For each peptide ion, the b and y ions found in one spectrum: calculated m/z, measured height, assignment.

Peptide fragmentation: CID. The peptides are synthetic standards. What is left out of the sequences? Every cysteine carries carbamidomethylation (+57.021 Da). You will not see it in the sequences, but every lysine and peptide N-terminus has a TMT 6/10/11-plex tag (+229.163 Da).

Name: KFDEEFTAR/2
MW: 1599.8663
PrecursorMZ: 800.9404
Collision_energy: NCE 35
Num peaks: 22
247.640 10 y4²⁺
312.161 10 y5²⁺
347.204 10 y3
376.682 260 y6²⁺
489.787 30 b4²⁺
494.272 290 y4
554.308 30 b5²⁺
587.428 170 b1
623.315 290 y5
627.842 120 b6²⁺
678.366 90 b7²⁺
713.885 220 b8²⁺
734.497 170 b2
752.357 899 y6
849.523 999 b3
867.384 60 y7
978.566 100 b4
1014.453 150 y8
1107.609 260 b5
1254.677 40 b6
1355.725 70 b7
1426.762 160 b8

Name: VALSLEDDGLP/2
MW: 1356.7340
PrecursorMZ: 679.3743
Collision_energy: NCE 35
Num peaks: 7
513.360 250 b3
600.392 50 b4
645.273 50 y6
713.476 100 b5
842.518 100 b6
1129.594 999 b9
1242.678 949 b10

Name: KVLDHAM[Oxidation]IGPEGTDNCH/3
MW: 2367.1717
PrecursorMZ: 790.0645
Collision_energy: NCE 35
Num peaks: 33
316.107 10 y2
400.294 20 b3²⁺
430.150 30 y3
457.807 210 b4²⁺
526.337 90 b5²⁺
545.177 20 y4
550.227 20 y10²⁺
561.855 120 b6²⁺
587.428 20 b1
635.373 170 b7²⁺
646.225 20 y5
686.497 30 b2
691.915 130 b8²⁺
703.246 70 y6
720.426 140 b9²⁺
727.793 60 y13²⁺
768.952 999 b10²⁺
799.581 20 b3
832.289 10 y7
833.474 80 b11²⁺
861.984 20 b12²⁺
912.508 30 b13²⁺
914.608 90 b4
929.342 90 y8
970.022 160 b14²⁺
986.363 140 y9
1027.043 80 b15²⁺
1051.666 10 b5
1099.447 40 y10
1107.058 90 b16²⁺
1246.483 20 y11
1382.823 10 b8
1454.579 40 y13

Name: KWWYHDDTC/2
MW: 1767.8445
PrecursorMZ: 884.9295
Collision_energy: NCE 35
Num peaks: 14
561.829 70 b4²⁺
587.428 170 b1
630.358 230 b5²⁺
647.209 140 y5
687.872 919 b6²⁺
745.385 999 b7²⁺
773.507 200 b2
795.909 200 b8²⁺
810.272 100 y6
959.587 170 b3
996.352 40 y7
1122.650 230 b4
1182.431 80 y8
1259.709 20 b5

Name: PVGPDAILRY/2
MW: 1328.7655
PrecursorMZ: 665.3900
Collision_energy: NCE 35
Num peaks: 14
338.182 15 y2
426.291 169 b2
451.266 15 y3
483.313 123 b3
564.350 15 y4
574.853 538 b9²⁺
635.388 999 y5
695.393 907 b5
766.430 169 b6
847.467 92 y7
879.514 215 b7
904.489 230 y8
992.598 138 b8
1003.557 61 y9

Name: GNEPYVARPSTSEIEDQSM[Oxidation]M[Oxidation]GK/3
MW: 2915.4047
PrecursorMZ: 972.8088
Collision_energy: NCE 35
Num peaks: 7
530.277 54 b3
809.407 27 b13²⁺
865.949 27 b14²⁺
930.470 999 b15²⁺
942.459 81 y6
987.984 351 b16²⁺
1194.075 54 y19²⁺

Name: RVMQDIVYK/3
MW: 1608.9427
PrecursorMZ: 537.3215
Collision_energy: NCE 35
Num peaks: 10
372.723 20 b4²⁺
376.276 100 y1
430.237 999 b5²⁺
486.779 150 b6²⁺
617.844 30 b8²⁺
638.407 140 y3
751.492 220 y4
859.466 20 b5
972.550 30 b6
1071.618 20 b7

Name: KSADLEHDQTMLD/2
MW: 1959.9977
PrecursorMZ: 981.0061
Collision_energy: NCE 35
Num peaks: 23
494.706 10 y8²⁺
551.829 60 b6²⁺
587.428 70 b1
607.276 30 y5
620.359 130 b7²⁺
644.280 270 y11²⁺
674.460 20 b2
677.872 679 b8²⁺
687.796 20 y12²⁺
741.901 360 b9²⁺
745.497 40 b3
792.425 320 b10²⁺
857.945 729 b11²⁺
859.361 260 y7
860.524 509 b4
914.487 999 b12²⁺
973.608 10 b5
1101.488 100 y9
1102.651 310 b6
1216.515 10 y10
1239.710 70 b7
1354.737 120 b8
1374.584 30 y12

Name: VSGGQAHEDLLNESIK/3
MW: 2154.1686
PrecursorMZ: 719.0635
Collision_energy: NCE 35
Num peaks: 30
329.239 20 b1
376.276 220 y1
416.271 10 b2
433.738 130 b7²⁺
473.292 100 b3
489.360 130 y2
498.259 130 b8²⁺
530.314 20 b4
555.773 999 b9²⁺
576.392 310 y3
612.315 579 b10²⁺
645.361 20 y9²⁺
658.372 100 b5
668.857 260 b11²⁺
705.434 160 y4
725.878 240 b12²⁺
729.409 170 b6
749.409 20 y11²⁺
790.399 500 b13²⁺
819.477 430 y5
833.915 130 b14²⁺
866.468 60 b7
890.457 60 b15²⁺
913.976 20 y15²⁺
932.561 200 y6
995.511 20 b8
1045.646 60 y7
1110.538 20 b9
1160.672 70 y8
1289.715 30 y9

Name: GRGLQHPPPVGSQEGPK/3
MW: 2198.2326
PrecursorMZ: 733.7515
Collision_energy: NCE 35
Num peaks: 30
371.232 20 b5²⁺
376.276 70 y1
439.762 90 b6²⁺
466.256 20 y7²⁺
473.328 50 y2
488.288 80 b7²⁺
530.350 120 y3
536.814 40 b8²⁺
564.317 90 y9²⁺
585.341 30 b9²⁺
613.398 280 b4
634.875 50 b10²⁺
659.393 30 y4
661.369 999 y11²⁺
663.386 70 b11²⁺
706.902 40 b12²⁺
741.457 50 b5
770.931 30 b13²⁺
787.451 20 y5
835.452 130 b14²⁺
850.470 80 y14²⁺
863.963 40 b15²⁺
874.483 30 y6
878.516 559 b6
931.505 70 y7
975.569 20 b7
1030.573 10 y8
1127.626 80 y9
1224.679 40 y10
1321.731 30 y11

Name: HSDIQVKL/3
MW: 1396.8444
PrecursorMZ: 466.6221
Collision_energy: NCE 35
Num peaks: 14
285.148 74 b3²⁺
341.690 130 b4²⁺
358.747 74 y4²⁺
405.719 999 b5²⁺
415.289 37 y5²⁺
454.261 37 b2
455.253 351 b6²⁺
489.360 462 y2
569.288 92 b3
588.428 296 y3
633.882 19 b7²⁺
682.372 130 b4
716.487 55 y4
810.431 37 b5

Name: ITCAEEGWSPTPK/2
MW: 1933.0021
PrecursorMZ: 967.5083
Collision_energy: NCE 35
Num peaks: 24
343.254 80 b1
376.276 90 y1
444.302 50 b2
472.774 30 y6²⁺
473.328 999 y2
574.376 70 y3
604.333 80 b3
671.429 709 y4
675.370 140 b4
758.461 619 y5
804.412 290 b5
933.455 490 b6
944.540 130 y6
990.476 250 b7
1001.562 350 y7
1130.604 220 y8
1176.556 529 b8
1259.647 90 y9
1263.588 599 b9
1330.684 90 y10
1360.641 30 b10
1461.688 390 b11
1490.715 70 y11
1591.762 200 y12

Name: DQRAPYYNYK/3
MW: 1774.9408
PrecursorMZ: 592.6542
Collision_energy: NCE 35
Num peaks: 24
188.642 10 y1²⁺
315.182 120 b3²⁺
345.197 599 b1
350.701 40 b4²⁺
376.276 150 y1
399.227 10 b5²⁺
473.256 40 b2
480.759 30 b6²⁺
490.258 40 y5²⁺
538.784 40 y6²⁺
539.339 230 y2
562.290 50 b7²⁺
574.303 30 y7²⁺
619.312 150 b8²⁺
629.357 30 b3
652.353 20 y8²⁺
653.382 230 y3
700.394 50 b4
716.383 999 y9²⁺
816.445 140 y4
960.510 20 b6
979.509 30 y5
1076.561 90 y6
1147.599 40 y7

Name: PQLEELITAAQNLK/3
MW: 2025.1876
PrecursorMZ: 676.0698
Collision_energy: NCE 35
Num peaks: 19
376.276 621 y1
487.795 81 y7²⁺
489.360 378 y2
544.337 27 y8²⁺
568.366 189 b3
600.879 54 y9²⁺
603.403 783 y3
665.401 54 y10²⁺
697.408 27 b4
731.461 162 y4
786.464 54 y12²⁺
802.498 108 y5
826.451 999 b5
873.536 54 y6
939.535 54 b6
974.583 27 y7
1052.619 108 b7
1153.667 54 b8
1295.741 27 b10